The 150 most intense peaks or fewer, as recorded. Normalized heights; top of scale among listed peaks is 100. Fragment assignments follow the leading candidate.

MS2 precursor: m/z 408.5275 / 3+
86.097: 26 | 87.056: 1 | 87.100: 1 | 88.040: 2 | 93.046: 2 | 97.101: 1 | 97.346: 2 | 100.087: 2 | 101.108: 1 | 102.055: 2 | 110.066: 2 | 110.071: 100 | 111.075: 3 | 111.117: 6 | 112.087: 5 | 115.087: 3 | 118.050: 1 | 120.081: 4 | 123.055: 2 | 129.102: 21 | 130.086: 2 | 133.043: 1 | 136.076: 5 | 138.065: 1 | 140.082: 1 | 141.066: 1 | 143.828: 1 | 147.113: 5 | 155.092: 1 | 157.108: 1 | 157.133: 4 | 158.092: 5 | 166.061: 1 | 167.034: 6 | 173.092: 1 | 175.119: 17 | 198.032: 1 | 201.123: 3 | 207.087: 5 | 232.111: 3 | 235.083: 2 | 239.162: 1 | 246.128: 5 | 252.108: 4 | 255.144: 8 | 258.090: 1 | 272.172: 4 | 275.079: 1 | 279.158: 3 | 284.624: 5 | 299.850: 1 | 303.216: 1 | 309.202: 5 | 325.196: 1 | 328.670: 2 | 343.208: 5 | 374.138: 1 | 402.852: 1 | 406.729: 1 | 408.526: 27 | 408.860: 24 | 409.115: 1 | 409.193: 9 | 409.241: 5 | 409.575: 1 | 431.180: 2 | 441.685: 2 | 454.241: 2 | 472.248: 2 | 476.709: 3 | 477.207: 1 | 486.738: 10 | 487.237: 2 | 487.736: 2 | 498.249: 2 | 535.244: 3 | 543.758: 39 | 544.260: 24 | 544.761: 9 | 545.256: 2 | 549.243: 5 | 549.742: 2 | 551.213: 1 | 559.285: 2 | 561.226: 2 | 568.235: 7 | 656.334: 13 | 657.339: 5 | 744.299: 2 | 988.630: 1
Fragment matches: 175.119 = y1, 272.172 = y2, 343.208 = y3, 472.248 = y4, 559.285 = y5, 656.334 = y6, 328.670 = y6^2, 406.729 = y7^2, 486.738 = y8^2, 543.758 = y9^2, 252.108 = b2, 568.235 = b4, 284.624 = b4^2, 476.709 = b8^2, 157.108 = y1-H2O, 158.092 = y1-NH3, 255.144 = y2-NH3, 325.196 = y3-H2O, 454.241 = y4-H2O, 535.244 = y9-NH3^2, 235.083 = b2-NH3, 551.213 = b4-NH3, 402.852 = prec-NH3^3, 408.526 = prec^3, 275.079 = internal-NC(cam), 431.180 = internal-NC(cam)R, 87.056 = imm(N), 102.055 = imm(E), 110.071 = imm(H), 112.087 = imm(R-NH3), 133.043 = imm(C(cam)), 111.075 = imm(H) iso1, 408.860 = prec^3 iso1, 409.193 = prec^3 iso2, 477.207 = b8^2 iso1, 487.237 = y8^2 iso1, 487.736 = y8^2 iso2, 544.260 = y9^2 iso1, 544.761 = y9^2 iso2, 657.339 = y6 iso1
Best candidate: HNC(cam)RPSEAPR (very strong, 99%)
Chemical formula: C48H78N20O16S
Intensity explained: 69%
Measured neutral mass: 1222.561 Da
Peptide ends: one end was not made by the enzyme
Order not shown by the fragments: none

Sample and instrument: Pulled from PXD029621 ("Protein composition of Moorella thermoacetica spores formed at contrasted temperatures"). This sample is of Moorella thermoacetica ATCC 39073 origin. Recorded for this sample: strain: ATCC 39073; material: spores; treatment: sporulation at 55 °C; medium: meat liver agar; extract: total spore protein extract. Digestion of the proteins employed trypsin. Data were collected with HCD fragmentation on Exactive Plus.